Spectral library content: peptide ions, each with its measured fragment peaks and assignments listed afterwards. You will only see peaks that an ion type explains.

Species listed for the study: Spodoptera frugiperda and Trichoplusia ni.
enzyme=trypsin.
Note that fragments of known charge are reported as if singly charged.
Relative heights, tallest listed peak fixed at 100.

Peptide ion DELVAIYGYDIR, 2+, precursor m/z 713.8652
```text
136.076 (22) = imm Y
143.118 (4) = int. VA-CO
158.092 (4) = y1-NH3
171.112 (4) = int. VA
175.119 (23) = y1
185.165 (14) = int. LV-CO
201.124 (5) = int. DI-CO
213.160 (10) = int. LV
215.140 (4) = int. EL-CO
217.082 (24) = a2
229.117 (5) = int. DI
243.134 (3) = int. EL
245.077 (100) = b2
271.176 (4) = y2-NH3
284.197 (4) = int. LVA
288.203 (79) = y2
330.165 (5) = a3
340.150 (3) = b3-H2O
358.161 (47) = b3
386.204 (3) = y3-NH3
457.231 (11) = b4
499.184 (4) = int. YGYD
528.267 (6) = b5
623.317 (17) = y5
786.377 (37) = y6
899.463 (24) = y7
970.500 (69) = y8
1069.570 (23) = y9
1182.647 (3) = y10
```
P(correct): 0.99